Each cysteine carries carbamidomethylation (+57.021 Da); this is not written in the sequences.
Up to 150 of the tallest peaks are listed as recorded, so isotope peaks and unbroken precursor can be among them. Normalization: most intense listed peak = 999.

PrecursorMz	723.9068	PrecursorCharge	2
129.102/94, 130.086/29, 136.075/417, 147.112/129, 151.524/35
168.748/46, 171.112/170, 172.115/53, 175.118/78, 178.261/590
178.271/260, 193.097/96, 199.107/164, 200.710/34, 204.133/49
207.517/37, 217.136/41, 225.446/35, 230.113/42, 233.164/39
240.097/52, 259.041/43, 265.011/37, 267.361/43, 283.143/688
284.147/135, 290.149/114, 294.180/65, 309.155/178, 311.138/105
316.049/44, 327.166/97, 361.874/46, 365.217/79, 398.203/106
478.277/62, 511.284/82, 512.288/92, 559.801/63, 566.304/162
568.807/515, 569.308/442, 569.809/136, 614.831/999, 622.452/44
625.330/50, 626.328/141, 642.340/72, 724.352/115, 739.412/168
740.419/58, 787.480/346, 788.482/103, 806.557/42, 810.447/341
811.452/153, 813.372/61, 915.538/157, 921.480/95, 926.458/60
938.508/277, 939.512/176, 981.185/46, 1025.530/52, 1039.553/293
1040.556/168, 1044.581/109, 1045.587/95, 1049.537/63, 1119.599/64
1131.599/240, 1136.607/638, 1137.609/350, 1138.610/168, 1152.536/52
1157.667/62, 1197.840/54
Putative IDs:
  AAFLEQPVLGFVR: 90%
Modifications: none
Calculated monoisotopic mass: 1445.8031 Da
Precursor error: -2.8 ppm
Intensity explained: 10%
Bond coverage: 6 of 12
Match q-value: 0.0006
From protein: Anion exchange protein (SLC4A1, H9LH52)
Explained peaks: 175.12: y1; 290.15: b3; 478.28: y4; 787.48: y7; 788.48: y7 isotope; 915.54: y8; 1044.58: y9; 1045.59: y9 isotope; 1157.67: y10

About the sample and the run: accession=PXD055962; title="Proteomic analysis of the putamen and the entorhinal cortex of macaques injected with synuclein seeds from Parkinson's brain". Putamen and entorhinal cortex patches lysed in RIPA; 5 µg protein short SDS-PAGE, in-gel trypsin digestion, peptide extraction; label-free LC-MS/MS on Orbitrap Fusion Lumos. Sample details: organism: Papio (baboon). Proteolytic enzyme: trypsin. Spectra from Orbitrap Fusion Lumos, fragmentation method HCD.